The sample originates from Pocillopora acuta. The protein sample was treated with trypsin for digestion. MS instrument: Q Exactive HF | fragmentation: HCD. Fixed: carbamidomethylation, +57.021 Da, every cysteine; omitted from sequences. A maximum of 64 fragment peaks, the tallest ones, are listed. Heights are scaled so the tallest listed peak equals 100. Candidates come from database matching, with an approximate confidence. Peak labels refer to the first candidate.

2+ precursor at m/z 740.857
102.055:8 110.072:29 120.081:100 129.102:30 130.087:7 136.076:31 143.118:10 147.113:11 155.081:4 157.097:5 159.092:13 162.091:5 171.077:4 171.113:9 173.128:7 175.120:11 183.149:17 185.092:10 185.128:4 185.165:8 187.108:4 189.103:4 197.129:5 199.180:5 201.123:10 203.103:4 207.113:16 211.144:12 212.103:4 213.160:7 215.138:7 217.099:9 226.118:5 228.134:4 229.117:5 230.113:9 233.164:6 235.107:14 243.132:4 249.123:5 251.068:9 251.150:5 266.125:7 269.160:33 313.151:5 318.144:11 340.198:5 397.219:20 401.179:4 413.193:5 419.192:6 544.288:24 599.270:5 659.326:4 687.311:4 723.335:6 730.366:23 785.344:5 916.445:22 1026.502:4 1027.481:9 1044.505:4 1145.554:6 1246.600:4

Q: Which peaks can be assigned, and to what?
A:
* 269.160 = y2 +HL
* 340.198 = y3 +A
* 397.219 = y4 +G
* 544.288 = y5 +F
* 730.366 = y6 +W
* 916.445 = y7 +W
* 1044.505 = y8 +Q
* 1145.554 = y9 +T
* 1246.600 = y10 +T
* 235.107 = b2 +FS
* 251.150 = y2-18
* 1027.481 = y8-17
* 217.099 = b2-18
* 318.144 = b3-18
* 419.192 = b4-18
* 207.113 = a2
* 185.092 = internal TT-18
* 203.103 = internal TT
* 212.103 = internal TQ-18
* 230.113 = internal TQ
* 266.125 = internal GAH
* 413.193 = internal FGAH
* 110.072 = immonium H
* 120.081 = immonium F
* 159.092 = immonium W

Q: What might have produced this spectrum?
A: FSTTQWWFGAHL [99%]

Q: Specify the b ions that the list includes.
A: b2.

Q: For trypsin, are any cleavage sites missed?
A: It has none.

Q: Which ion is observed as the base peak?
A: The signal at m/z 120.081 corresponds to immonium F, namely the immonium ion of phenylalanine.